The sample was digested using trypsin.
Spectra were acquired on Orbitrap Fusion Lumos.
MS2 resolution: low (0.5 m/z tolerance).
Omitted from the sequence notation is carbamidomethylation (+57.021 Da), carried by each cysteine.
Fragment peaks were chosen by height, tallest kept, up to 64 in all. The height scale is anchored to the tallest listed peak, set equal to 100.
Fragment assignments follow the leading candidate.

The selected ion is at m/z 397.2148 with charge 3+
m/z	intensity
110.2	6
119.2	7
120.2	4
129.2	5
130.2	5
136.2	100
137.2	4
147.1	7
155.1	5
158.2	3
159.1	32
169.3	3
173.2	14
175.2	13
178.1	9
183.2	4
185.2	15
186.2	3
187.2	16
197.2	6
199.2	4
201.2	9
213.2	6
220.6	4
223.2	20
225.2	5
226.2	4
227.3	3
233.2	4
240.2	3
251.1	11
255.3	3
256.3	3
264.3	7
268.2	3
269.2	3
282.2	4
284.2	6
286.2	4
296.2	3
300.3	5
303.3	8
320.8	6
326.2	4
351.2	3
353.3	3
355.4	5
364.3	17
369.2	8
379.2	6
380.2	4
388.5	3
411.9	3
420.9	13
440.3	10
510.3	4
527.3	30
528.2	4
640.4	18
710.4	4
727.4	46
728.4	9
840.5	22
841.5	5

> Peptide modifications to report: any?
The answer is no.

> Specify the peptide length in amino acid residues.
Residues: 10.

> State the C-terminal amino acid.
R (arginine).

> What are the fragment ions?
- 175.2: y1 +R
- 303.3: y2 +Q
- 440.3: y3 +H
- 527.3: y4 +S
- 640.4: y5 +L
- 320.8: y5(2+)
- 727.4: y6 +S
- 364.3: y6(2+)
- 840.5: y7 +L
- 420.9: y7(2+)
- 251.1: b2 +YS
- 286.2: y2-NH3
- 510.3: y4-NH3
- 223.2: a2
- 136.2: imm(Y)
- 528.2: y4 iso1
- 728.4: y6 iso1
- 841.5: y7 iso1

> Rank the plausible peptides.
YSVLSLSHQR
Conf.: near certain

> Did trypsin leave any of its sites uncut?
Missed cleavages: none.

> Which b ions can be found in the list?
b2.

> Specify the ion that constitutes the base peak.
Identity of m/z 136.2: imm(Y) - the immonium ion of tyrosine.

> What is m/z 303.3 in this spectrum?
For m/z 303.3, the assignment is y2: the last 2 residues (QR), charge 1+.